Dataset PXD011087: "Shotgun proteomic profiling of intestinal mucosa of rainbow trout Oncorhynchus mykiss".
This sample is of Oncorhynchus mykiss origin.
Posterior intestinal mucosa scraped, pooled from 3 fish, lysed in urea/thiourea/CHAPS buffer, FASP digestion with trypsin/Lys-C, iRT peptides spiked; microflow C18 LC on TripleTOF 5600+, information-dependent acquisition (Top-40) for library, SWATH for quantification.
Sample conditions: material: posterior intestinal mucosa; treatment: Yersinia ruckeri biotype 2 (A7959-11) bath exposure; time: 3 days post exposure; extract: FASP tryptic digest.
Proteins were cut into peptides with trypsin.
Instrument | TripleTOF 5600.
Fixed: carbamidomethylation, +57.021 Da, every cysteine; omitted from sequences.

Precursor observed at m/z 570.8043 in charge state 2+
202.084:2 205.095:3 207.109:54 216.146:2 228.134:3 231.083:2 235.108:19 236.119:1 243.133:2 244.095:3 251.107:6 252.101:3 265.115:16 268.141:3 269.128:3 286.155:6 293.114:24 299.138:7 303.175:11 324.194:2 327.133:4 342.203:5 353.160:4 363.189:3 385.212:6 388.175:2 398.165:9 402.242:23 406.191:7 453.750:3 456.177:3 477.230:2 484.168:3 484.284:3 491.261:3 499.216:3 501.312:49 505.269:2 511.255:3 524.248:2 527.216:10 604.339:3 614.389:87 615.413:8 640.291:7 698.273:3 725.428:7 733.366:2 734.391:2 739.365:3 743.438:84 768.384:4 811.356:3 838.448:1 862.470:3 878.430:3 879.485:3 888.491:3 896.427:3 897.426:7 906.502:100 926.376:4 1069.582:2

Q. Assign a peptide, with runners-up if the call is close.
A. AYYEIVVQR
ID confidence: 99%

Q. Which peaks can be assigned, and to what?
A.
303.175  y_2
402.242  y_3
501.312  y_4
614.389  y_5
743.438  y_6
906.502  y_7
453.750  y_7²⁺
1069.582  y_8
235.108  b_2
398.165  b_3
527.216  b_4
640.291  b_5
739.365  b_6
838.448  b_7
286.155  y_2-NH3
385.212  y_3-NH3
484.284  y_4-NH3
725.428  y_6-H2O
888.491  y_7-H2O
207.109  a_2
499.216  a_4
228.134  internal VQ
243.133  internal EI
265.115  internal YE-CO
293.114  internal YE
299.138  internal YY-CO
327.133  internal YY
342.203  internal EIV
456.177  internal YYE

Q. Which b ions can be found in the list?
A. b2, b3, b4, b5, b6 and b7.

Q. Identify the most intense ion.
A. At m/z 906.502: y_7, corresponding to the last 7 residues (YEIVVQR), charge 1+.